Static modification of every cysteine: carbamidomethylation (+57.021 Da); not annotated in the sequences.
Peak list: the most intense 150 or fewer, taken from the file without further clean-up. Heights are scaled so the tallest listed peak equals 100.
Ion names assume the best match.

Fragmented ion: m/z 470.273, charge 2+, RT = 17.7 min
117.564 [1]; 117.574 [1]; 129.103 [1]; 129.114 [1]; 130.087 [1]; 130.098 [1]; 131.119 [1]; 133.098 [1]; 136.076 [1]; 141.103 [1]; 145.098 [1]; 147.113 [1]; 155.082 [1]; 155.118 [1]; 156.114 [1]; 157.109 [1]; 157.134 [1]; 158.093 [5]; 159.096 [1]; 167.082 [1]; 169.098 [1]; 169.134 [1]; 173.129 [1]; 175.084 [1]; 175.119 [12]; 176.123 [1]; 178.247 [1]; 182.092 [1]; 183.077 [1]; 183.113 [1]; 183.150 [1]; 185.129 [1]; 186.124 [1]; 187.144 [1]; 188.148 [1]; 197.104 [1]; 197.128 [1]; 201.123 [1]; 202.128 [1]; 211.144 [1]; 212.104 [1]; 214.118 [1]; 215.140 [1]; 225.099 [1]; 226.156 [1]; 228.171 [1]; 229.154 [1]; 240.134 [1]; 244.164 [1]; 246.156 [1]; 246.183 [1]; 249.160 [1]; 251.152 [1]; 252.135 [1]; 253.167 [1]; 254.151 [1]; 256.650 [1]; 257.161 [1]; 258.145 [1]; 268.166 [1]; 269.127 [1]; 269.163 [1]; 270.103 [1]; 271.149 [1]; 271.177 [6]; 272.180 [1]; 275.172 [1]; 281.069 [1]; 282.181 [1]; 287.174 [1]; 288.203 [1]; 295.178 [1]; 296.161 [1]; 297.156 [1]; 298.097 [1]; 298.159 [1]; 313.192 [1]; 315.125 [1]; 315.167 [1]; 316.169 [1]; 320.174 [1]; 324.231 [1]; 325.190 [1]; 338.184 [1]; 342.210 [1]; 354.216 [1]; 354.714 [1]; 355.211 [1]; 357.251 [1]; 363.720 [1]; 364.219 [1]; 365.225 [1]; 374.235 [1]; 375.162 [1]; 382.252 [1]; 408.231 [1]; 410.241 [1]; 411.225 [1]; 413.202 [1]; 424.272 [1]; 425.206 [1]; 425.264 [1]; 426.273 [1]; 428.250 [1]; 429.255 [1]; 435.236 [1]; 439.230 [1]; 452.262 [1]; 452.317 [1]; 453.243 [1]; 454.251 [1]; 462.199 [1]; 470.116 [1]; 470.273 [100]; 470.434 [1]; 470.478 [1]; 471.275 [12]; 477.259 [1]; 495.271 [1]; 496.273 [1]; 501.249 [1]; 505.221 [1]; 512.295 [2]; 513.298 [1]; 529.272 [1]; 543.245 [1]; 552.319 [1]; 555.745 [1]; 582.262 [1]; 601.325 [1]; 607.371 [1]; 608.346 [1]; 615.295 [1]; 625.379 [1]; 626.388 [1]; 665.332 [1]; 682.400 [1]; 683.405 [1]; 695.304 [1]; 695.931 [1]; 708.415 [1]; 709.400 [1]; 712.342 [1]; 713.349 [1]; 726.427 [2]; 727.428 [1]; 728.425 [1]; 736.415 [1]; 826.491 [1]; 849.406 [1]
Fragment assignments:
y1: 175.119
y2: 288.203
y3: 425.264
y4: 512.295
y4++: 256.650
y5: 625.379
y5++: 313.192
y6: 726.427
y6++: 363.720
b3: 214.118
b4: 315.167
b5: 428.250
y1-H2O: 157.109
y1-NH3: 158.093
y2-NH3: 271.177
y3-NH3: 408.231
y4-NH3: 495.271
y5-H2O: 607.371
y5-NH3: 608.346
y6-H2O: 708.415
y6-NH3: 709.400
b4-H2O: 297.156
b5-H2O: 410.241
a3: 186.124
a4: 287.174
p++: 470.273
internal-VT-CO: 173.129
internal-VT-H2O: 183.113
internal-TI-CO: 187.144
internal-SH-CO: 197.104
internal-TI-H2O: 197.128
internal-VT: 201.123
internal-TI: 215.140
internal-SH: 225.099
internal-GVT-H2O: 240.134
internal-HL: 251.152
internal-GVT: 258.145
internal-ISH-H2O: 320.174
internal-ISH: 338.184
internal-TISH: 439.230
immonium R: 129.114
y1-NH3 isotope: 159.096
y1 isotope: 176.123
internal-TI-CO isotope: 188.148
internal-VT isotope: 202.128
y2-NH3 isotope: 272.180
b4-H2O isotope: 298.159
b4 isotope: 316.169
y6++ isotope: 364.219
b5 isotope: 429.255
y4-NH3 isotope: 496.273
y4 isotope: 513.298
y5 isotope: 626.388
y6 isotope: 727.428
Putative peptide: GGVTISHLR
Certainty: 99%
PTMs: none
Chemical formula: C40H70N14O12
Explained intensity: 82%
Bonds covered: 6 of 8
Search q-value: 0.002
Residues the ladder does not order: G1-V3

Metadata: The biological source of the sample is Moorella thermoacetica ATCC 39073. Conditions of this sample: strain: ATCC 39073. Proteins were cut into peptides with trypsin. The instrument in this experiment was Orbitrap Fusion Lumos; ions were fragmented by HCD.